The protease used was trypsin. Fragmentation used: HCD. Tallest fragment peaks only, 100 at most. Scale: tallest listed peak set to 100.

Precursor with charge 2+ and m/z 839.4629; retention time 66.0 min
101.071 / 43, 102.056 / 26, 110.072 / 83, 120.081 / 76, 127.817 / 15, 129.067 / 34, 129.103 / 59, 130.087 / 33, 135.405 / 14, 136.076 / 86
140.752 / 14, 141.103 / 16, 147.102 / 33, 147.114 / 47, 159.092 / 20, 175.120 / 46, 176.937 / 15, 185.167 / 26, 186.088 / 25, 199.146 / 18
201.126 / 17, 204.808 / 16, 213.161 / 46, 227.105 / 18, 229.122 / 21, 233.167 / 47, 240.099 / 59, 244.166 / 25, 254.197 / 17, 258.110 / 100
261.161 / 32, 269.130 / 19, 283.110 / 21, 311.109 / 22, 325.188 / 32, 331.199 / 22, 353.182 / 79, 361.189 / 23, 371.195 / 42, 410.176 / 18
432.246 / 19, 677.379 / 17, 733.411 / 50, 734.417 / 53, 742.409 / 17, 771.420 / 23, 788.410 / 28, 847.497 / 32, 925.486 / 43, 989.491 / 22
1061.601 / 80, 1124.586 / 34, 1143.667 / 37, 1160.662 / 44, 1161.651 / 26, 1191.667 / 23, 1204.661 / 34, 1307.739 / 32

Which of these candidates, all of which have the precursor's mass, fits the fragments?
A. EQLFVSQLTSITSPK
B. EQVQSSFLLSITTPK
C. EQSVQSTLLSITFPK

Answer: A

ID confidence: 99%
Marked peaks: y1 = 147.114, y2 = 244.166, y3 = 331.199, y4 = 432.246, y7 = 733.411, y10 = 1061.601, y11 = 1160.662, y12 = 1307.739, b2 = 258.110, b3 = 371.195, y1-18 = 129.103, y1-17 = 130.087, b2-18 = 240.099, b3-18 = 353.182, a1 = 102.056, imm(Q) = 101.071, imm(F) = 120.081